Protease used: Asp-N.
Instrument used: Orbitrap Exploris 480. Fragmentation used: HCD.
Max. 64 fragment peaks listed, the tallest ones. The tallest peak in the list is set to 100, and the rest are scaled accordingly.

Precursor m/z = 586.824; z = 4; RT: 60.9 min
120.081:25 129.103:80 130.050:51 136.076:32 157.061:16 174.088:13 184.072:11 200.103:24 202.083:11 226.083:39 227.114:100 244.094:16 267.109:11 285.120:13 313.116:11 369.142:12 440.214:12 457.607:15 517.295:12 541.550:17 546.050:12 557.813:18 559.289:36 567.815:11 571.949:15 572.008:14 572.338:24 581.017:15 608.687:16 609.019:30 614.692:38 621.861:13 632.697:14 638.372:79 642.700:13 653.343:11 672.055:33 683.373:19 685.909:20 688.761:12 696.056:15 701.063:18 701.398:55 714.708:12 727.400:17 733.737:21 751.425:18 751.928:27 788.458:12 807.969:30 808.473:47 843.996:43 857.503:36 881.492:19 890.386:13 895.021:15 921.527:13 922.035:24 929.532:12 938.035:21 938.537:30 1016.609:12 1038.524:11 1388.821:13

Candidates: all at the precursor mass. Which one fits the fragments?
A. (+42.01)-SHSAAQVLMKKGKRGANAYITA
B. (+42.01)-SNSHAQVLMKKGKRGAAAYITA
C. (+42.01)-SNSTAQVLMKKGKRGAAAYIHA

C. b and y ions matched: 2 for A, 5 for B and 16 for C.

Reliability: very likely, 90%
Identified fragments:
- y2, 227.114
- y18+++, 638.372
- b1, 130.050
- y15++ iso1, 808.473
- b2-H2O, 226.083
- y17+++, 614.692
- y16++, 857.503
- y19+++, 672.055
- imm Y, 136.076
- y15++, 807.969
- y14++ iso1, 751.928
- internal GAA, 200.103
- y16+++ iso1, 572.338
- y17++ iso1, 922.035
- y13++, 685.909
- y11++, 557.813
- y14++, 751.425
- y20+++, 701.063
- b2, 244.094
- y13+++, 457.607
- y16+++, 572.008
- y17++, 921.527
- y12++, 621.861
- b3-H2O, 313.116